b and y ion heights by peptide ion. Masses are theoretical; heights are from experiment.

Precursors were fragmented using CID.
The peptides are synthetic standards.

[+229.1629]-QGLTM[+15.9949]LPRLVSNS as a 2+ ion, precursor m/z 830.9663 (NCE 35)
772.43/100 = y7
778.45/100 = b12^2
677.91/50 = b10^2
889.50/50 = b6
1303.70/50 = y12

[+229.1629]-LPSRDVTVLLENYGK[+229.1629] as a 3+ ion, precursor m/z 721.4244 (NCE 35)
783.96/100 = b12^2
910.51/80 = y14^2
433.30/73 = y2
605.87/73 = b9^2
710.40/67 = y4
662.41/60 = b10^2
865.49/60 = b13^2
596.36/47 = y3
839.45/40 = y5
549.33/33 = b8^2
399.74/27 = b5^2
343.25/20 = b1
952.53/20 = y6
376.28/13 = y1
726.93/13 = b11^2
894.00/13 = b14^2
527.34/7 = b3
1065.61/7 = y7
1097.65/7 = b8
1210.74/7 = b9

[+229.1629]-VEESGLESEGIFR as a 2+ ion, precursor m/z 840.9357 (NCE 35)
492.29/100 = y4
708.37/99 = y6
973.50/99 = b7
1094.55/79 = y10
1352.63/74 = y12
1189.58/66 = b9
587.32/59 = b3
458.28/53 = b2
1223.59/53 = y11
731.38/40 = b5
1246.60/38 = b10
329.24/34 = b1
1007.52/32 = y9
1359.68/32 = b11
1506.75/29 = b12
844.46/28 = b6
674.36/27 = b4
1060.54/20 = b8
950.49/11 = y8
475.75/7 = y8^2
621.34/7 = y5
322.19/4 = y2
435.27/2 = y3
676.82/1 = y12^2

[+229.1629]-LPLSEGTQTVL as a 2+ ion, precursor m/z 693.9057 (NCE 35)
343.25/100 = b1
1044.56/100 = y10
553.39/50 = b3
1055.59/50 = b8

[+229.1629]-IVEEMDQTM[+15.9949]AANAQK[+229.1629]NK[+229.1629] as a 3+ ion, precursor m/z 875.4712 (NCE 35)
946.48/100 = b6
831.45/67 = b5
839.97/67 = y11^2
1141.58/67 = y16^2
343.25/33 = b1
523.84/33 = y5^2
571.37/33 = b3
651.90/33 = y8^2
700.41/33 = b4
847.58/33 = y3
963.00/33 = y13^2
1027.52/33 = y14^2
1125.07/33 = b16^2

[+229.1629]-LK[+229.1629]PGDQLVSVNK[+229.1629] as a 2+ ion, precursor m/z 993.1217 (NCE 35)
969.61/100 = b5
1285.73/88 = y10
700.51/73 = b2
1016.63/57 = y7
676.42/35 = y4
822.00/33 = y11^2
1309.82/22 = b8
490.32/20 = y2
748.47/19 = b10^2
376.28/12 = y1
775.49/11 = y5
1210.76/9 = b7
589.39/8 = y3
805.49/7 = b11^2
888.57/7 = y6
1097.67/7 = b6
1495.92/7 = b10
1609.97/7 = b11
343.25/5 = b1
605.88/5 = b7^2
655.42/5 = b8^2
1396.86/5 = b9
1642.99/5 = y11
1131.66/4 = y8
549.34/3 = b6^2
1188.68/3 = y9
698.93/2 = b9^2
854.59/2 = b4
797.56/1 = b3

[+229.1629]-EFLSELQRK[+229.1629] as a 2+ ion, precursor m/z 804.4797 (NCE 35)
625.38/100 = y8^2
376.28/40 = y1
773.52/37 = y4
1232.68/30 = b8
506.28/27 = b2
1249.75/26 = y8
835.44/25 = b5
989.59/20 = y6
619.37/19 = b3
359.21/16 = b1
902.56/14 = y5
1076.58/13 = b7
1102.68/13 = y7
660.44/12 = y3
948.52/12 = b6
616.85/11 = b8^2
706.40/10 = b4
532.38/5 = y2
387.26/1 = y4^2
495.30/1 = y6^2